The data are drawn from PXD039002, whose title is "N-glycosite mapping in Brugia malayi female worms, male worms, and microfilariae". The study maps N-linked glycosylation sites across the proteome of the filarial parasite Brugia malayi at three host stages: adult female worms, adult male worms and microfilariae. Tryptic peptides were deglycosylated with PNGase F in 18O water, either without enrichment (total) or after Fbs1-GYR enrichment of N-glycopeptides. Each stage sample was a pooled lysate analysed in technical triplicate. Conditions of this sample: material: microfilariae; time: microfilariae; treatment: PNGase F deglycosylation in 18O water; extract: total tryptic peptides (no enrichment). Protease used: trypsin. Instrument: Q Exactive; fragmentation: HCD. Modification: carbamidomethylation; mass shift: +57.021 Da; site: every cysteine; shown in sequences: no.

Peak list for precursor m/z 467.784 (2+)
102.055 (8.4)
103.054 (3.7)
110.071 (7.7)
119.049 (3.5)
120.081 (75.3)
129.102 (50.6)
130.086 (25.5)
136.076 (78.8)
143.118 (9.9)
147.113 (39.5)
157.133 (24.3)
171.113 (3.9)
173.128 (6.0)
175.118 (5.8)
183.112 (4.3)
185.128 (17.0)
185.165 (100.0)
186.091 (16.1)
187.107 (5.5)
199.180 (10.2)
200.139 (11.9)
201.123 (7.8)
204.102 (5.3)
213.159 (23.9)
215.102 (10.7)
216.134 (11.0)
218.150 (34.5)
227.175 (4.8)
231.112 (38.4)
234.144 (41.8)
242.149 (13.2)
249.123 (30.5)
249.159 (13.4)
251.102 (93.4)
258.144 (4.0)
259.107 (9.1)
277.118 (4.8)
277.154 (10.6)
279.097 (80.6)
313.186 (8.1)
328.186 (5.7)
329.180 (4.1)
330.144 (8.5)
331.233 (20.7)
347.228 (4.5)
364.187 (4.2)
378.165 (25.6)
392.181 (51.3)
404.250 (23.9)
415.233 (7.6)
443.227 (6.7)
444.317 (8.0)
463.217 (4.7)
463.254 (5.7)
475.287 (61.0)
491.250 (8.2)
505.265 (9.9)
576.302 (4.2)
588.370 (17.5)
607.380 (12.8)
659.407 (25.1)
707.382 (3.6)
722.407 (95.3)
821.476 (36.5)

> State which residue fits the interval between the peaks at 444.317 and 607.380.
They sit 163.063 apart, and that matches tyrosine (Y) (residue mass 163.063).

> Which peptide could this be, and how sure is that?
IVDYLIAK - 99%

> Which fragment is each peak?
y1-H2O: 129.10
y1-NH3: 130.09
imm. Y: 136.08
y1: 147.11
a2: 185.17
y2-H2O: 200.14
y2-NH3: 201.12
b2: 213.16
y2: 218.15
b3: 328.19
y3: 331.23
VDY internal: 378.17
DYL internal: 392.18
y4: 444.32
a4: 463.25
b4: 491.25
DYLI internal: 505.27
y5: 607.38
y6: 722.41
y7: 821.48
Apparently also in the isolation window: EFAIAGISK/2 at m/z 468.26, with y2 234.14, b2 277.12, y3 347.23, y4 404.25, y5 475.29, y6 588.37, y7 659.41